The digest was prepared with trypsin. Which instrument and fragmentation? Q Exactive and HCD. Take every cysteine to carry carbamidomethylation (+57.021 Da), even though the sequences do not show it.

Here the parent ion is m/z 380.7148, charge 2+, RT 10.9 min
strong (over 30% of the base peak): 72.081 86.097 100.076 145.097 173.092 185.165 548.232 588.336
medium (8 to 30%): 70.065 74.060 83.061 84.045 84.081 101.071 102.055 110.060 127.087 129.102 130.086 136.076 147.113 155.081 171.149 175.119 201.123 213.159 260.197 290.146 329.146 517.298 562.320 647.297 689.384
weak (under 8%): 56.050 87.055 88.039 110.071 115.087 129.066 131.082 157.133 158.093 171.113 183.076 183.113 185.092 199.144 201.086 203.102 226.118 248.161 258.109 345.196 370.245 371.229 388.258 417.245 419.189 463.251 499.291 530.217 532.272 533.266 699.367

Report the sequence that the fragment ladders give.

Converting the precursor at m/z 380.7148 (2+) to neutral mass gives 759.415 Da.

Start at 19.018 (water plus a proton) and follow the y series from the C-terminus:
y1 147.113: +128.095 = K
y2 260.197: +113.084 = L/I
y3 388.258: +128.061 = Q
y4 517.298: +129.040 = E
y5 588.336: +71.038 = A
y6 689.384: +101.048 = T
Gap between the last y ion and the whole peptide (MH+): 71.04 = A

Result: ATAEQLK, 759.413 Da (calculated). The ladders do not distinguish L from I.

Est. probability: 99%
Fragment annotation:
- y1+, 147.11
- y2+, 260.20
- y3+, 388.26
- y4+, 517.30
- y5+, 588.34
- y6+, 689.38
- y6++, 345.20
- b2+, 173.09
- y1-H2O+, 129.10
- y1-NH3+, 130.09
- y3-H2O+, 370.25
- y3-NH3+, 371.23
- y4-H2O+, 499.29
- b2-H2O+, 155.08
- b3-H2O+, 226.12
- a2+, 145.10
- internal-AEQ, 329.15
- immonium T, 74.06
- immonium E-H2O, 84.05
- immonium K-NH3, 84.08
- immonium L/I, 86.10
- immonium Q, 101.07
- immonium E, 102.06